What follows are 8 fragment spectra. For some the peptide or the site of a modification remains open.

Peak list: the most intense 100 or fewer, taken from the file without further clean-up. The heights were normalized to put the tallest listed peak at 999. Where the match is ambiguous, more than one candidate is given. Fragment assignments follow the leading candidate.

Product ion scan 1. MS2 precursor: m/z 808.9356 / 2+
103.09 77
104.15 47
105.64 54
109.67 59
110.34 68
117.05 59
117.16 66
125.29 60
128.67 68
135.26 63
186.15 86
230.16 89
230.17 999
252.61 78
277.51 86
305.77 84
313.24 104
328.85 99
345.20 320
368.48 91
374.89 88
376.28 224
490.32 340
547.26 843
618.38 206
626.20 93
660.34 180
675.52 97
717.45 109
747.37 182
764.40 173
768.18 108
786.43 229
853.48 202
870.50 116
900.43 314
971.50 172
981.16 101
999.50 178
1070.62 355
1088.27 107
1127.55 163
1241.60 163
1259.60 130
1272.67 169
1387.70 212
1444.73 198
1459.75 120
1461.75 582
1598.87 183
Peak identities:
376.28  y1 +K[TMT6plex]
490.32  y2 +N
618.38  y3 +Q
717.45  y4 +V
870.50  y5 +H[Oxidation]
1070.62  y7 +LS
1272.67  y9 +SD
345.20  b1 +[TMT6plex]-D
547.26  b3 +SD
660.34  b4 +L
747.37  b5 +S
900.43  b6 +H[Oxidation]
999.50  b7 +V
1127.55  b8 +Q
1241.60  b9 +N
853.48  y5-NH3
971.50  a7
230.17  tag ion
Top hit: [TMT6plex]-DSDLSH[Oxidation]VQNK[TMT6plex]
Certainty: fairly high
Precursor mass error: -0.3 ppm | Order taken from the database: S2-D3

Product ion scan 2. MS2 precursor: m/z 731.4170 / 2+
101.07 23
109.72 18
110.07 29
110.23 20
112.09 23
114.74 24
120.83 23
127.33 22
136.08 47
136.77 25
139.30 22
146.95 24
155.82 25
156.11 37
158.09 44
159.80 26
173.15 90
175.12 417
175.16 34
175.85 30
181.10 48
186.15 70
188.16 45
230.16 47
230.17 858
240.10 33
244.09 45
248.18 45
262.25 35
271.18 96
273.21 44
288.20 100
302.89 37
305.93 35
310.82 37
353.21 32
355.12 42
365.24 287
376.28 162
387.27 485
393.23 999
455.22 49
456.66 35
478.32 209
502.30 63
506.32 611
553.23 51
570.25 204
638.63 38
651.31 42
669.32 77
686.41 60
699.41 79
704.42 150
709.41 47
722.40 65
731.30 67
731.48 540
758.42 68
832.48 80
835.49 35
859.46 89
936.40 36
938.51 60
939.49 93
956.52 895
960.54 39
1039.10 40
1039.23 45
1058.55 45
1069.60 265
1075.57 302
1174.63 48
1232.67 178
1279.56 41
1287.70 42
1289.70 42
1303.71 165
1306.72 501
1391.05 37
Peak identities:
175.12  y1 +R
288.20  y2 +L
387.27  y3 +V
502.30  y4 +D
758.42  y6 +QQ
859.46  y7 +T
956.52  y8 +P
1069.60  y9 +I
393.23  b1 +[TMT6plex]-Y
506.32  b2 +I
704.42  b4 +PT
832.48  b5 +Q
960.54  b6 +Q
1075.57  b7 +D
1174.63  b8 +V
1287.70  b9 +L
158.09  y1-NH3
271.18  y2-NH3
938.51  y8-H2O
939.49  y8-NH3
686.41  b4-H2O
1058.55  b7-NH3
365.24  a1
478.32  a2
722.40  precursor-H2O 2+
244.09  QD internal
455.22  PTQQ internal
570.25  PTQQD internal
669.32  PTQQDV internal
101.07  imm(Q)
112.09  imm(R-NH3)
136.08  imm(Y)
230.17  tag ion
Top hit: [TMT6plex]-YIPTQQDVLR
Certainty: fairly high
Other contenders: [TMT6plex]-YLPTQQDVLR [very low]
Precursor mass error: +0.3 ppm | Order taken from the database: none

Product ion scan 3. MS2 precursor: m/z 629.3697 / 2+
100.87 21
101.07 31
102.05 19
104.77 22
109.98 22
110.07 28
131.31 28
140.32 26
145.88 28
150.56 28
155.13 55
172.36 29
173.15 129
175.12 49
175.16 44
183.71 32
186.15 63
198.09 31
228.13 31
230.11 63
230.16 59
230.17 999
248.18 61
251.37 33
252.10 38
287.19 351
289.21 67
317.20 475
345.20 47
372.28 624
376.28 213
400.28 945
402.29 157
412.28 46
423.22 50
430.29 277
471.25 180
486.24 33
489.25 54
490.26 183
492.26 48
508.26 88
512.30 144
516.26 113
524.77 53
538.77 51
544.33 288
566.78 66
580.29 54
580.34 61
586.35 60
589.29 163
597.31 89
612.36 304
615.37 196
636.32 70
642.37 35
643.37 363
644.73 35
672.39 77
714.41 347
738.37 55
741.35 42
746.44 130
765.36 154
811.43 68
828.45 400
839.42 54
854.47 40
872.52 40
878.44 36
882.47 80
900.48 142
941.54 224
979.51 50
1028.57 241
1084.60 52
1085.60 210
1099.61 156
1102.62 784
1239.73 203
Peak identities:
376.28  y1 +K[TMT6plex]
586.35  y3 +GH[Oxidation]
643.37  y4 +G
714.41  y5 +A
828.45  y6 +N
941.54  y7 +I
317.20  b1 +[TMT6plex]-S
430.29  b2 +I
544.33  b3 +N
615.37  b4 +A
672.39  b5 +G
882.47  b7 +GH[Oxidation]
512.30  y2-NH3
811.43  y6-NH3
412.28  b2-H2O
289.21  a1
402.29  a2
854.47  a7
110.07  imm(H)
230.17  tag ion
Top hit: [TMT6plex]-SINAGGH[Oxidation]K[TMT6plex]
Certainty: medium

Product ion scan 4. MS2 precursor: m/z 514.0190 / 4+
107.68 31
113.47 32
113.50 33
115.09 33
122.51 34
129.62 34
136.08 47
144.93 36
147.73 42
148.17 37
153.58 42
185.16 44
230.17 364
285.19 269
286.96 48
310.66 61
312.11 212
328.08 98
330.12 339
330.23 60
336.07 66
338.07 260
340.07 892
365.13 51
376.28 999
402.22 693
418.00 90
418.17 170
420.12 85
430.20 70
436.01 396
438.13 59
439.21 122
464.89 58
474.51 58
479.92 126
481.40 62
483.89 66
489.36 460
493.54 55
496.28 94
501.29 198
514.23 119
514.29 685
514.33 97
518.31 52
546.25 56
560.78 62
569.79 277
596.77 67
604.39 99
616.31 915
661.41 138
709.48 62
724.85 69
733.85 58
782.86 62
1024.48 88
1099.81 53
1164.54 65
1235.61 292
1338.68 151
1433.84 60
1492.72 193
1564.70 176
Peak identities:
376.28  y1 +K[TMT6plex]
489.36  y2 +L
604.39  y3 +D
661.41  y4 +G
569.79  y8 2+
1338.68  y10 +SL
402.22  b2 +[TMT6plex]-GD
501.29  b3 +V
616.31  b4 +D
1564.70  b13
1024.48  y7-NH3
560.78  y8-H2O 2+
438.13  NVE[Cation:Ca]G internal
230.17  tag ion
Top hit: [TMT6plex]-GDVDVSLPNVEGDLK[TMT6plex] with a calcium ion in place of two protons (+37.947 Da); the site is not settled
Certainty: fairly high

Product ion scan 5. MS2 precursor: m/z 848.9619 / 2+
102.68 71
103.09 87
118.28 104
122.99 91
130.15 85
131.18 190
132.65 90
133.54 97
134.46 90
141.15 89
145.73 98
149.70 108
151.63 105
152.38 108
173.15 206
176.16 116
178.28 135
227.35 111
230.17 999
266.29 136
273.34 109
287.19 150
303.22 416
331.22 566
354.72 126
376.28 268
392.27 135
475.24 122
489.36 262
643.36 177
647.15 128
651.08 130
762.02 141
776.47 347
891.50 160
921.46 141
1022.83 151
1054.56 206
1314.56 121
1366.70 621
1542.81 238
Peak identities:
376.28  y1 +K[TMT6plex]
489.36  y2 +L
776.47  y5 +ASE
891.50  y6 +D
1054.56  y7 +Y
1366.70  y10 +P[Oxidation]AQ
331.22  b1 +[TMT6plex]-T
643.36  b4 +P[Oxidation]AQ
921.46  b6 +YD
303.22  a1
230.17  tag ion
Top hit: [TMT6plex]-TP[Oxidation]AQYDASELK[TMT6plex]
Certainty: medium

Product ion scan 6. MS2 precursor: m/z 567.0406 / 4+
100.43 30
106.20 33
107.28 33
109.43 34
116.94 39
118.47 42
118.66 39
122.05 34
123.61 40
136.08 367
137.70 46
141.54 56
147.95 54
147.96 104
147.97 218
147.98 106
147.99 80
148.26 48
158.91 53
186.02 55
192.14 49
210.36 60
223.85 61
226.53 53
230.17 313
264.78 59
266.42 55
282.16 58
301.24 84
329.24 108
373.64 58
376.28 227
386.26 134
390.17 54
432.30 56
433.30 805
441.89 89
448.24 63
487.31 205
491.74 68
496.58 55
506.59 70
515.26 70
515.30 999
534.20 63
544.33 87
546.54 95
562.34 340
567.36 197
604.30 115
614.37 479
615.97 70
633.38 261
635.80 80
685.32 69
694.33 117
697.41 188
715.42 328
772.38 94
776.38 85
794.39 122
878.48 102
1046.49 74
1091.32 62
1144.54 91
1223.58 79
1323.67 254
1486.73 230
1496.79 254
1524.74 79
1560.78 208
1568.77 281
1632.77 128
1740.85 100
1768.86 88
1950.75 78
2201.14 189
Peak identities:
376.28  y1 +K[TMT6plex]
433.30  y2 +G
562.34  y3 +E
633.38  y4 +A
694.33  y10 2+
329.24  b1 +[TMT6plex]-V
386.26  b2 +G
515.30  b3 +E
614.37  b4 +V
715.42  b5 +T
878.48  b6 +Y
1144.54  b8 +VE[Cation:Ca]
1632.77  b12
544.33  y3-H2O
635.80  y9-H2O 2+
1323.67  y10-CH4SO
1486.73  y11-CH4SO
697.41  b5-H2O
1568.77  b12-CH4SO
1768.86  b14-CH4SO
301.24  a1
487.31  a3
136.08  imm(Y)
230.17  tag ion
Top hit: [TMT6plex]-VGEVTYVELLM[Oxidation]DAEGK[TMT6plex] with a calcium ion in place of two protons (+37.947 Da) (unlocalised)
Certainty: fairly high
Protein's organism: Canis lupus

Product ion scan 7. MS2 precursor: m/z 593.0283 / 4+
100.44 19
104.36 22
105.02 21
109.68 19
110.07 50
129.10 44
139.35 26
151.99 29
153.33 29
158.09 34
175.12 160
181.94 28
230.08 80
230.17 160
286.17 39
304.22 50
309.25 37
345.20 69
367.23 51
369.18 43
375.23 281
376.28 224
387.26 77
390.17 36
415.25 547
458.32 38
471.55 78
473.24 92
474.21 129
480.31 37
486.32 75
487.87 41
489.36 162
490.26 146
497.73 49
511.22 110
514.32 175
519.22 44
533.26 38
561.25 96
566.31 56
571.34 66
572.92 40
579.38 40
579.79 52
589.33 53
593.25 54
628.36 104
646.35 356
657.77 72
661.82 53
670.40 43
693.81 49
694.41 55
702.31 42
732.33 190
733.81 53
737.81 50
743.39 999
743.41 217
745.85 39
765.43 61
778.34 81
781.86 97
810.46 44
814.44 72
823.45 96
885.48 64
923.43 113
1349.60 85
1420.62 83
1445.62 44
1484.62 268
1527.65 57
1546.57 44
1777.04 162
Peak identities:
175.12  y1 +R
375.23  y3 +LS
490.26  y4 +D
589.33  y5 +V
646.35  y6 +G
743.41  y7 +P
814.44  y8 +A
885.48  y9 +A
657.77  y12 2+ +E[Cation:Ca]M[Oxidation]D
1527.65  y14 +NV
415.25  b2 +[TMT6plex]-GQ
514.32  b3 +V
571.34  b4 +G
628.36  b5 +G
743.39  b6 +D
1484.62  b12
158.09  y1-NH3
473.24  y4-NH3
1349.60  y13-CH4SO
1420.62  b12-CH4SO
387.26  a2
486.32  a3
230.08  GGD internal
369.18  PGVD internal
230.17  tag ion
Top hit: [TMT6plex]-GQVGGDVNVEM[Oxidation]DAAPGVDLSR and a calcium ion in place of two protons (+37.947 Da), position not fixed by the fragments
Certainty: fairly high

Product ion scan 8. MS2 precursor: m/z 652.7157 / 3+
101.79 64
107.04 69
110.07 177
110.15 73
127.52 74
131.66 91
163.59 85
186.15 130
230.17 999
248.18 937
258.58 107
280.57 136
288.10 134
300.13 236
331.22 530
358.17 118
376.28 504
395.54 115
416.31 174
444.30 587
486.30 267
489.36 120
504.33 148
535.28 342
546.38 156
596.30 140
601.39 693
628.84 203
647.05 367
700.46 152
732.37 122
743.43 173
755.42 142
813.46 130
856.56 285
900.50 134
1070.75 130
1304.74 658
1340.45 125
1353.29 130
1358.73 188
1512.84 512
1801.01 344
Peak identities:
376.28  y1 +K[TMT6plex]
504.33  y2 +Q
601.39  y3 +P
700.46  y4 +V
856.56  y5 +R
486.30  y6 2+ +D
1512.84  y10
813.46  y11 2+ +I
331.22  b1 +[TMT6plex]-T
444.30  b2 +I
743.43  b4 +PW[Oxidation]
628.84  b8 2+
416.31  a2
300.13  PW[Oxidation] internal
230.17  tag ion
Top hit: [TMT6plex]-TIPW[Oxidation]LEDRVPQK[TMT6plex]
Certainty: low
Other contenders: [TMT6plex]-TIP[Oxidation]WLEDRVPQK[TMT6plex] [very low]

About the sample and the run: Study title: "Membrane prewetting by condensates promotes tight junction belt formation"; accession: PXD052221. Source organism: Canis lupus familiaris. Proteins were cut into peptides with trypsin. Instrument of acquisition: Orbitrap Fusion Lumos.